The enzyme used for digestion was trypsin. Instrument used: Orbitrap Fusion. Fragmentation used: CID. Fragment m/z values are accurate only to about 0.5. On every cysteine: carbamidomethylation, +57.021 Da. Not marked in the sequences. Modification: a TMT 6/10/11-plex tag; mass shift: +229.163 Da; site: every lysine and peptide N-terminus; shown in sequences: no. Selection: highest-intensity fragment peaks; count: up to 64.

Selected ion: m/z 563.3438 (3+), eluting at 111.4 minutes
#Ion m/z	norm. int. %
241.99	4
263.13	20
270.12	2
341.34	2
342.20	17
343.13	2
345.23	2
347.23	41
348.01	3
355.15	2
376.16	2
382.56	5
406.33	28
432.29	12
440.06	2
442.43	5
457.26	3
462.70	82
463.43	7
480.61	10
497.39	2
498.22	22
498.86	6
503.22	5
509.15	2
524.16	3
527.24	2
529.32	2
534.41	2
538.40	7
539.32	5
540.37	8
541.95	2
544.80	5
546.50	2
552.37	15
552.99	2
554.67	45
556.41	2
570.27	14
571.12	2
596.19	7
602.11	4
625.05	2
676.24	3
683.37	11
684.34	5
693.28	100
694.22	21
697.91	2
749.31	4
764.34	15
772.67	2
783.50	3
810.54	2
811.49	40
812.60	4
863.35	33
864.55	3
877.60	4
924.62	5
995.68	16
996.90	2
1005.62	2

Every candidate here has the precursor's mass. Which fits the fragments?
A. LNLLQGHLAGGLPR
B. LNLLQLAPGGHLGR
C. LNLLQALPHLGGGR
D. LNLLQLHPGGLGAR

B

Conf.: 99%
Interpreted peaks: 342.20 b4^2 | 347.23 y7^2 | 382.56 y8^2 | 406.33 b5^2 | 457.26 b2 | 462.70 b6^2 | 498.22 b7^2 | 503.22 y10^2 | 552.37 b3-18 | 570.27 b3 | 571.12 b3 13C | 596.19 y6 | 676.24 y7-17 | 683.37 b4 | 684.34 b4 13C | 693.28 y7 | 694.22 y7 13C | 764.34 y8 | 783.50 a5 | 811.49 b5 | 812.60 b5 13C | 924.62 b6 | 995.68 b7